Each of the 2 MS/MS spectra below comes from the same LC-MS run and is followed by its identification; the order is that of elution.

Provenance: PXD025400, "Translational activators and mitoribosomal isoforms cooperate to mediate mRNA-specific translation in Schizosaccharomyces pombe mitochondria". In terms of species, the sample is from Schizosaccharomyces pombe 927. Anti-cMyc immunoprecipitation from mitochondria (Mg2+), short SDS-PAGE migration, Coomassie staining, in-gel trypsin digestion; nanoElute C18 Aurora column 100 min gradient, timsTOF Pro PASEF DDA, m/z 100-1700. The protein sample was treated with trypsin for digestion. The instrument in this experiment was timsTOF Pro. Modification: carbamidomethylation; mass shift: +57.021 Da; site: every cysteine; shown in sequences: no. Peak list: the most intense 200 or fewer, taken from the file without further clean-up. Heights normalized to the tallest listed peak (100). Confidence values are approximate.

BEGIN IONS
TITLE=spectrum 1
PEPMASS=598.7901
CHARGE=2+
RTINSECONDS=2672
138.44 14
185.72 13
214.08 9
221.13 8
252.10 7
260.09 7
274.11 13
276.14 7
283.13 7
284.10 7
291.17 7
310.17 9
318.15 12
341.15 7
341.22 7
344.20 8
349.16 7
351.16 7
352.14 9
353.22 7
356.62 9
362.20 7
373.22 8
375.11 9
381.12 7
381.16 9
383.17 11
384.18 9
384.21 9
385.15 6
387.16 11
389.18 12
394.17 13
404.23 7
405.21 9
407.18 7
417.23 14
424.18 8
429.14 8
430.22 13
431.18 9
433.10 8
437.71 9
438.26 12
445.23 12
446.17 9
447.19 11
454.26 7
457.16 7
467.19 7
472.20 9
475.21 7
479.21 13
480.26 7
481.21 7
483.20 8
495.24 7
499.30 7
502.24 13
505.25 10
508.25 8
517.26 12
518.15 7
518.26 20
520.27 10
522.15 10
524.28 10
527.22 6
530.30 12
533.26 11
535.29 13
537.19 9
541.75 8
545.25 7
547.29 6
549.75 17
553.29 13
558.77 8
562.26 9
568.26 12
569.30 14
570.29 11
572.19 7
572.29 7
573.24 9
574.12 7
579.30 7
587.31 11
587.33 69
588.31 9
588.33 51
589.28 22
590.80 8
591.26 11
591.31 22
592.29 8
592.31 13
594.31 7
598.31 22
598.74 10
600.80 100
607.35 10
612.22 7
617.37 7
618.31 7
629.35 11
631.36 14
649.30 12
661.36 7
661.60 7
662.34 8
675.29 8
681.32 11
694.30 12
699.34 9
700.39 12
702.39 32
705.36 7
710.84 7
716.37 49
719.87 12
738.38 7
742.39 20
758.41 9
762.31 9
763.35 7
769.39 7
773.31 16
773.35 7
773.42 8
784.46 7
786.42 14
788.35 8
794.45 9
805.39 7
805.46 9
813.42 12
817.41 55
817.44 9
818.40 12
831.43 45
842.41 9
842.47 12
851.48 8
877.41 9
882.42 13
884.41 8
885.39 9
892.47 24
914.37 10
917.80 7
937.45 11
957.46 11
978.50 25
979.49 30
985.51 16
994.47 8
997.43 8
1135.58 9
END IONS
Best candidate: AM(+15.99)FEALQSQR
Probability correct: 90%
Modified residues: oxidation on M2 | Intensity explained: 9% | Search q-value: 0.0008 | Precursor neutral mass: 1195.566 Da | Order taken from the database: A1-M2, Q7-R10
Peak annotations: y4 518.26, y5 631.36, y6 702.39, y7 831.43, y8 978.50, y7-H2O 813.42, y8 isotope 979.49

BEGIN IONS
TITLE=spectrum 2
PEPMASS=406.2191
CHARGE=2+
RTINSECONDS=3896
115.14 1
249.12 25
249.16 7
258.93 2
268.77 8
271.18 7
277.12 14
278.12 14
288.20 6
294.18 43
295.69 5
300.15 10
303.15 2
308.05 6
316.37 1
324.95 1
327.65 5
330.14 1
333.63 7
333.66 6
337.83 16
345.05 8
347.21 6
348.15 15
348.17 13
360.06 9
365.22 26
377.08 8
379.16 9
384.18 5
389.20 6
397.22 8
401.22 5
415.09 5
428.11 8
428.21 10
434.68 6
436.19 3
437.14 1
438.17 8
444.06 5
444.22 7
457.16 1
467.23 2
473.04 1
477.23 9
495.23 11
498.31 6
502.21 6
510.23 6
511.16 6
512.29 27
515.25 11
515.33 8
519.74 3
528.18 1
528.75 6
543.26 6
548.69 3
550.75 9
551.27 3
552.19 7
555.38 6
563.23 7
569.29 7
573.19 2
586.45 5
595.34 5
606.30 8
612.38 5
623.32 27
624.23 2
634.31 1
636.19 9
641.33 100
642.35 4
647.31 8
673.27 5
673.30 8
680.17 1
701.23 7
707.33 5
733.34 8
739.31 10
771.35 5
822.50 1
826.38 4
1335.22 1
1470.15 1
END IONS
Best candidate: GIEFAFK
Probability correct: 98%
Modified residues: none | Intensity explained: 34% | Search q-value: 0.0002 | Precursor neutral mass: 810.424 Da | Order taken from the database: G1-I2, F6-K7
Peak annotations: y2 294.18, y3 365.22, y4 512.29, y5 641.33, b3 300.15, y3-H2O 347.21, y5-H2O 623.32, b6-H2O 647.31, parent-H2O++ 397.22